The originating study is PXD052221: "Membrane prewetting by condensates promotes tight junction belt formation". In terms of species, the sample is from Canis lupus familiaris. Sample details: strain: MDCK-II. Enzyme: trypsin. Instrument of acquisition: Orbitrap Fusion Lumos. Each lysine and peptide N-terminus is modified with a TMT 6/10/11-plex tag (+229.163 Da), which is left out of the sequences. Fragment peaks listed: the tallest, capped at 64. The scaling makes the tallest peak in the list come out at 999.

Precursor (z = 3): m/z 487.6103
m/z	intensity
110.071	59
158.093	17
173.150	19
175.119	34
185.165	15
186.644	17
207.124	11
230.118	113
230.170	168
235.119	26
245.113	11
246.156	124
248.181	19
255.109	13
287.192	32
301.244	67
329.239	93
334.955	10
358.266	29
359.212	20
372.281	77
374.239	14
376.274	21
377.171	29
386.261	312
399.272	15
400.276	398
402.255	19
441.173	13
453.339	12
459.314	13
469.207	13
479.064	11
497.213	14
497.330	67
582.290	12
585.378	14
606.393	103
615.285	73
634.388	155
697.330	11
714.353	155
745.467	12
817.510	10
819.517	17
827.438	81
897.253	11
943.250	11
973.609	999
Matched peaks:
| m/z | ion |
|---|---|
| 400.276 | b2 |
| 230.170 | whole tag |
| 634.388 | b4 |
| 714.353 | y6 |
| 246.156 | y2 |
| 606.393 | a4 |
| 827.438 | y7 |
| 372.281 | a2 |
| 615.285 | y5 |
| 497.330 | b3 |
| 110.071 | Imm-H |
| 175.119 | y1 |
| 287.192 | b1 |
| 158.093 | y1-NH3 |
| 497.213 | y4-NH3 |
| 374.239 | b5 2+ |
| 469.207 | internal-VTH[Oxidation]D |
| 441.173 | internal-TH[Oxidation]DA |
| 697.330 | y6-NH3 |
Rank 1: GIPHLVTH[Oxidation]DAR
Posterior probability: 70%
Competing matches: other (prob. 30%)
Precursor neutral mass: 1459.809 Da